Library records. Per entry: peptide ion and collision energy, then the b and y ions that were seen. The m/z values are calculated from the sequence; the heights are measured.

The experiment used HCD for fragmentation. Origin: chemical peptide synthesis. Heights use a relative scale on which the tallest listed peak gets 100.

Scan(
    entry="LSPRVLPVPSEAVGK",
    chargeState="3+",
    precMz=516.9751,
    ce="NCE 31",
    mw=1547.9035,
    mzs=np.array([687.367, 382.245, 344.187, 666.430, 862.551, 674.901, 333.719, 590.314, 201.123, 553.346, 147.113, 718.417, 204.134, 883.488, 374.240, 503.282, 303.203, 786.436, 431.779, 298.176, 277.176]),
    intensities=np.array([100, 67, 62, 41, 25, 20, 17, 17, 16, 14, 10, 7, 7, 6, 5, 5, 5, 4, 3, 2, 2]),
    annotation=["y7", "b7++", "y7++", "b6", "b8", "y13++", "b6++", "y6", "b2", "b5", "y1", "y14++", "y2", "y9", "y4", "y5", "y3", "y8", "b8++", "b3", "b5++"]
)

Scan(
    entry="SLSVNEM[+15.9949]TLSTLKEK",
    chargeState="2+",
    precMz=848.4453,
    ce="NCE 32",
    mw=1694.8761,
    mzs=np.array([1309.667, 288.155, 201.123, 705.414, 748.387, 919.546, 1066.581, 404.250, 655.337, 818.498, 276.155, 704.871, 147.113, 1195.624, 517.334, 618.382, 1495.767, 1292.640, 1408.735, 501.267]),
    intensities=np.array([100, 99, 98, 87, 79, 73, 65, 55, 51, 49, 46, 44, 43, 41, 36, 35, 18, 18, 7, 6]),
    annotation=["y11", "b3", "b2", "y6", "y13++", "y8", "y9", "y3", "y11++", "y7", "y2", "y12++", "y1", "y10", "y4", "y5", "y13", "b12", "y12", "b5"]
)

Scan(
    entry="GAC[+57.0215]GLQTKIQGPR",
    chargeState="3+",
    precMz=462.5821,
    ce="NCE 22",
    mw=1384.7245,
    mzs=np.array([629.340, 549.325, 289.096, 520.814, 464.272, 129.066, 457.252, 329.193, 400.243, 570.336, 459.202, 799.478, 816.403, 349.719, 465.247, 346.118, 408.705, 272.172, 698.431, 587.261, 929.487, 529.277, 285.672, 927.537, 175.119, 229.130]),
    intensities=np.array([100, 81, 12, 11, 10, 10, 10, 5, 5, 5, 3, 2, 2, 2, 2, 1, 1, 1, 1, 1, 1, 1, 1, 1, 1, 1]),
    annotation=["y11++", "y10++", "b3", "y9++", "y8++", "b2", "y4", "y3", "y7++", "y5", "b5", "y7", "b8", "y6++", "b9++", "b4", "b8++", "y2", "y6", "b6", "b9", "b10++", "y5++", "y8", "y1", "y4++"]
)

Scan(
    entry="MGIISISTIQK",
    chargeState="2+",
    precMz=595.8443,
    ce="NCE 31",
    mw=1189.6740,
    mzs=np.array([776.451, 889.535, 302.153, 189.069, 576.335, 689.419, 1059.641, 275.171, 489.303, 388.255, 1002.619, 147.113, 415.237, 615.353, 445.271]),
    intensities=np.array([100, 66, 62, 37, 30, 24, 18, 15, 10, 9, 4, 4, 3, 2, 1]),
    annotation=["y7", "y8", "b3", "b2", "y5", "y6", "y10", "y2", "y4", "y3", "y9", "y1", "b4", "b6", "y8++"]
)

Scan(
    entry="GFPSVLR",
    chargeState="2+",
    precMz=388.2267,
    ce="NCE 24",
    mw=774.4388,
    mzs=np.array([286.182, 571.356, 474.303, 205.097, 387.271, 175.119, 288.203, 359.716, 302.150]),
    intensities=np.array([100, 50, 16, 6, 5, 2, 1, 1, 1]),
    annotation=["y5++", "y5", "y4", "b2", "y3", "y1", "y2", "y6++", "b3"]
)

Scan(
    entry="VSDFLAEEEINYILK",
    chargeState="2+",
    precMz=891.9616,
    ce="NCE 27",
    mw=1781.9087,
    mzs=np.array([1221.636, 1150.599, 260.197, 1021.556, 302.135, 1334.720, 650.387, 373.281, 562.287, 147.113, 633.324, 449.203, 536.344, 763.471, 762.367, 187.108]),
    intensities=np.array([100, 63, 42, 41, 33, 31, 29, 27, 25, 23, 22, 18, 14, 12, 11, 9]),
    annotation=["y10", "y9", "y2", "y8", "b3", "y11", "y5", "y3", "b5", "y1", "b6", "b4", "y4", "y6", "b7", "b2"]
)

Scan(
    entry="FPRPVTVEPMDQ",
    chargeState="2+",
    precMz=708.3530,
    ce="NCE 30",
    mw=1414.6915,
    mzs=np.array([926.509, 490.197, 147.076, 262.103, 1154.603, 797.467, 1269.630, 512.285, 401.230, 463.758, 698.398, 393.144, 597.351, 635.318, 619.239, 1268.630, 634.819, 577.805, 399.237, 1023.562, 1171.578, 245.128, 498.282, 349.703]),
    intensities=np.array([100, 66, 43, 41, 21, 19, 19, 9, 7, 7, 6, 5, 5, 4, 3, 2, 1, 1, 1, 1, 1, 1, 1, 1]),
    annotation=["b8", "y4", "y1", "y2", "b10", "b7", "b11", "b9++", "b3", "b8++", "b6", "y3", "b5", "b11++", "y5", "y11", "y11++", "b10++", "b7++", "b9", "y10", "b2", "b4", "b6++"]
)

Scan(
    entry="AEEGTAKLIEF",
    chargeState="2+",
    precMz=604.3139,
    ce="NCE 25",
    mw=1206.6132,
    mzs=np.array([201.087, 913.499, 166.086, 1007.541, 1042.542, 878.498, 800.415, 295.129, 720.429, 330.130, 821.477, 649.392, 521.774, 687.331, 559.236, 488.199, 504.274, 408.213, 521.297, 457.253, 387.151, 400.711, 568.795]),
    intensities=np.array([100, 96, 86, 67, 63, 49, 42, 30, 22, 21, 14, 14, 11, 9, 8, 7, 6, 5, 5, 5, 4, 2, 2]),
    annotation=["b2", "b9", "y1", "y9", "b10", "y8", "b8", "y2", "y6", "b3", "y7", "y5", "b10++", "b7", "b6", "b5", "y9++", "y3", "y4", "b9++", "b4", "b8++", "y10++"]
)

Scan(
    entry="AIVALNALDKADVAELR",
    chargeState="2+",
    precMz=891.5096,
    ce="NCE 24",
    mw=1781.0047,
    mzs=np.array([901.510, 355.234, 799.449, 1314.701, 587.351, 288.203, 749.915, 1129.621, 773.415, 1016.537, 881.509, 284.197, 653.398, 1200.658, 1195.668, 468.318, 185.128, 702.378, 714.396, 175.119, 1427.785, 657.854, 1494.816, 1498.822, 488.283, 766.482, 582.361, 417.246, 1080.641, 1294.737, 598.338, 1607.900, 1365.774, 1009.604, 855.991]),
    intensities=np.array([100, 68, 58, 50, 49, 48, 43, 40, 39, 38, 37, 35, 34, 31, 29, 24, 23, 21, 20, 19, 16, 16, 14, 14, 14, 13, 13, 9, 7, 5, 5, 5, 5, 4, 4]),
    annotation=["y8", "b4", "y15++", "y12", "y5", "y2", "y14++", "y10", "y7", "y9", "b9", "b3", "b7", "y11", "b12", "b5", "b2", "y6", "y13++", "y1", "y13", "y12++", "b15", "y14", "y4", "b8", "b6", "y3", "b11", "b13", "b12++", "b16", "b14", "b10", "y16++"]
)

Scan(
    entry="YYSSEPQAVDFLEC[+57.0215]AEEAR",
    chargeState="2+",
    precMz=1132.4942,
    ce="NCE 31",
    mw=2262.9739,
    mzs=np.array([1634.748, 1239.531, 1124.504, 1338.599, 1409.637, 817.878, 327.134, 864.352, 977.436, 735.309, 246.156, 414.166, 375.199, 575.278, 175.119, 504.241, 1537.695, 630.241, 1937.854, 1850.823, 1763.791, 926.389, 1025.457, 769.351, 501.198]),
    intensities=np.array([100, 67, 42, 36, 35, 34, 31, 30, 25, 25, 15, 14, 11, 8, 8, 7, 7, 4, 4, 4, 3, 3, 2, 2, 2]),
    annotation=["y14", "y10", "y9", "y11", "y12", "y14++", "b2", "y7", "y8", "y6", "y2", "b3", "y3", "y5", "y1", "y4", "y13", "b5", "y17", "y16", "y15", "b8", "b9", "y13++", "b4"]
)

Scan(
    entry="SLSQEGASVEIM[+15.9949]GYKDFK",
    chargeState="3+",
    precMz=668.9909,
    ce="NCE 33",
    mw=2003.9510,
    mzs=np.array([294.181, 201.123, 757.388, 730.858, 904.423, 1146.550, 795.379, 902.925, 1017.507, 147.113, 666.829, 409.208, 537.303, 1245.618, 1332.650, 288.155, 416.214, 700.366, 702.347, 623.313, 545.257, 509.257, 573.779, 859.409, 859.416, 1589.752, 269.155, 452.715]),
    intensities=np.array([100, 86, 49, 44, 43, 39, 37, 33, 31, 28, 23, 21, 18, 14, 14, 10, 9, 9, 8, 8, 8, 7, 7, 3, 3, 3, 3, 2]),
    annotation=["y2", "b2", "y6", "y13++", "y7", "y9", "y14++", "y16++", "y8", "y1", "y11++", "y3", "y4", "y10", "y11", "b3", "b4", "y5", "y12++", "y10++", "b5", "y8++", "y9++", "y15++", "b9", "y14", "y4++", "y7++"]
)

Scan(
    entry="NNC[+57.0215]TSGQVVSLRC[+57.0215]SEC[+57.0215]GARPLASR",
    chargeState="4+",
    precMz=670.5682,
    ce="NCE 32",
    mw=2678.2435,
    mzs=np.array([730.700, 764.383, 817.727, 701.690, 229.093, 573.951, 639.996, 606.974, 494.261, 389.124, 175.119, 682.683, 543.325, 507.245]),
    intensities=np.array([100, 96, 86, 45, 20, 17, 16, 14, 13, 8, 6, 6, 5, 3]),
    annotation=["y20+++", "y21+++", "y22+++", "y19+++", "b2", "y15+++", "y17+++", "y16+++", "y9++", "b3", "y1", "y18+++", "y5", "y13+++"]
)